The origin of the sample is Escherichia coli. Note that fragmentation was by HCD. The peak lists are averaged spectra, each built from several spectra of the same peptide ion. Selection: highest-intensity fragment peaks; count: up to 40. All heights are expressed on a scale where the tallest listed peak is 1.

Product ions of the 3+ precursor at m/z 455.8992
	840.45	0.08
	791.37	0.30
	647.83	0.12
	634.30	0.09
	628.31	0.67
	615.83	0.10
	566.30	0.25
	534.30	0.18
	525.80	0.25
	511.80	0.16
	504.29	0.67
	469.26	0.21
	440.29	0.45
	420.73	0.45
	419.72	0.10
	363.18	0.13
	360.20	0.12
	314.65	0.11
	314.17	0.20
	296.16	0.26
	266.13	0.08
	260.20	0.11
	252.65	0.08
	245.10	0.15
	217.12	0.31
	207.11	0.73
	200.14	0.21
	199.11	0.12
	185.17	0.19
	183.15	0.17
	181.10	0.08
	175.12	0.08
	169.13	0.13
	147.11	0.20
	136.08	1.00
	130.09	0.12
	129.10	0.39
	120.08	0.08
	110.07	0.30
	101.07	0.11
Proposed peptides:
* AYNRELDPM[Oxidation]IK (confidence 0.99)
Elemental formula: C59H96N16O19S; Explained intensity: 47%; Protein: Formate acetyltransferase 1 (pflB, P09373); Species: Escherichia coli; Order not fixed by the main ion series: N3-E5, L6-D7, P8-M9
Ions assigned:
	840.45	0.08 <?>
	791.37	0.30 <?>
	647.83	0.12 <y10++>
	634.30	0.09 <b5>
	628.31	0.67 <?>
	615.83	0.10 <y10-CH4SO++>
	566.30	0.25 <y9++>
	534.30	0.18 <y9-CH4SO++>
	525.80	0.25 <?>
	511.80	0.16 <?>
	504.29	0.67 <y4>
	469.26	0.21 <?>
	440.29	0.45 <y4-CH4SO>
	420.73	0.45 <?>
	419.72	0.10 <?>
	363.18	0.13 <?>
	360.20	0.12 <?>
	314.65	0.11 <?>
	314.17	0.20 <?>
	296.16	0.26 <?>
	266.13	0.08 <?>
	260.20	0.11 <y2>
	252.65	0.08 <y4++>
	245.10	0.15 <?>
	217.12	0.31 <?>
	207.11	0.73 <a2>
	200.14	0.21 <?>
	199.11	0.12 <?>
	185.17	0.19 <?>
	183.15	0.17 <?>
	181.10	0.08 <?>
	175.12	0.08 <?>
	169.13	0.13 <?>
	147.11	0.20 <y1>
	136.08	1.00 <imm(Y)>
	130.09	0.12 <y1-NH3>
	129.10	0.39 <y1-H2O>
	120.08	0.08 <?>
	110.07	0.30 <?>
	101.07	0.11 <?>